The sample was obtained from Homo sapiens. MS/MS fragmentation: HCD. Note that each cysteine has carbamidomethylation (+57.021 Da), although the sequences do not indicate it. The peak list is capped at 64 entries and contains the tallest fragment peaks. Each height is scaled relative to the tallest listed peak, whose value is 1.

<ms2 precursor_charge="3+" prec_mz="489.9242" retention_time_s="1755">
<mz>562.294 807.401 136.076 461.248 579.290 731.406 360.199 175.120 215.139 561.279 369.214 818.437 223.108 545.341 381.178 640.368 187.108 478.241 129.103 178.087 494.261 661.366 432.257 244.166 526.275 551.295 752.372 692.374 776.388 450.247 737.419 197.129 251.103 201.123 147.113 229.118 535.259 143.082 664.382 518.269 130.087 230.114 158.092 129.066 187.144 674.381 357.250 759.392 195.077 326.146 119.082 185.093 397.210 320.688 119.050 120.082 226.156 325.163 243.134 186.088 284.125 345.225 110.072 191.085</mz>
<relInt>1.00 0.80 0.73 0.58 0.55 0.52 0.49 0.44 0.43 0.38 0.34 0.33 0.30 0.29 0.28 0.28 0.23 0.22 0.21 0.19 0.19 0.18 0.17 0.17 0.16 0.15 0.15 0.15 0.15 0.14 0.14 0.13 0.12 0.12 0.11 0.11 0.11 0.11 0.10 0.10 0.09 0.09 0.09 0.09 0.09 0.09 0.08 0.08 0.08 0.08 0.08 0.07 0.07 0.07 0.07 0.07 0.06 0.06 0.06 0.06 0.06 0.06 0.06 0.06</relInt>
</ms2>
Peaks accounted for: y5+ (562.294) | b7+ (807.401) | imm(Y) (136.076) | y4+ (461.248) | b5+ (579.290) | y3+ (360.199) | y1+ (175.120) | int TL (215.139) | b5-H2O+ (561.279) | b4+ (478.241) | y6+ (661.366) | a5+ (551.295) | b6+ (692.374) | y7+ (776.388) | a4+ (450.247) | int TL-H2O (197.129) | int VT (201.123) | int LD (229.118) | a6+ (664.382) | b3++ (158.092) | int TL-CO (187.144) | int GQ (186.088)
Top hit: RTGYTLDVTTGQR
Estimated confidence: high
Elemental formula: C61H102N20O22
Precursor mass error: +2.1 ppm
Bond coverage: 9 of 12